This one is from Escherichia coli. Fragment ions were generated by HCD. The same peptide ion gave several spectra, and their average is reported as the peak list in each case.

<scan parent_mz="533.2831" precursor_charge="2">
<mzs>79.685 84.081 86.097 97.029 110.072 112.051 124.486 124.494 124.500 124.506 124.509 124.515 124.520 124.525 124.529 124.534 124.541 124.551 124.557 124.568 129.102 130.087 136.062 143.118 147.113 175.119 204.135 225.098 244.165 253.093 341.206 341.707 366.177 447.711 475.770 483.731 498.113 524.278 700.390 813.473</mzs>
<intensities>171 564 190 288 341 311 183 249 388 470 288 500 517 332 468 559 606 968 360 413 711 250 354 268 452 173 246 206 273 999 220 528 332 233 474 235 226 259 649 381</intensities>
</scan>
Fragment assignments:
147.113,y_1 +K
244.165,y_2 +P
700.390,y_5 +HRY
813.473,y_6 +L
475.770,y_7++ +H
253.093,b_2 +DH
366.177,b_3 +L
129.102,y_1-H2O
130.087,y_1-NH3
225.098,a_2
524.278,precursor-H2O++
84.081,immonium K-NH3
86.097,immonium L/I
110.072,immonium H
Peptide: DHLHRYPK, probability 0.99
Modifications: none
Matched intensity: 39%
Bonds covered: 5 of 7
Protein: Relaxosome protein TraY (traY, P06627)
Position in protein: 47-54
Organism: Escherichia coli
Order not fixed by the main ion series: H4-Y6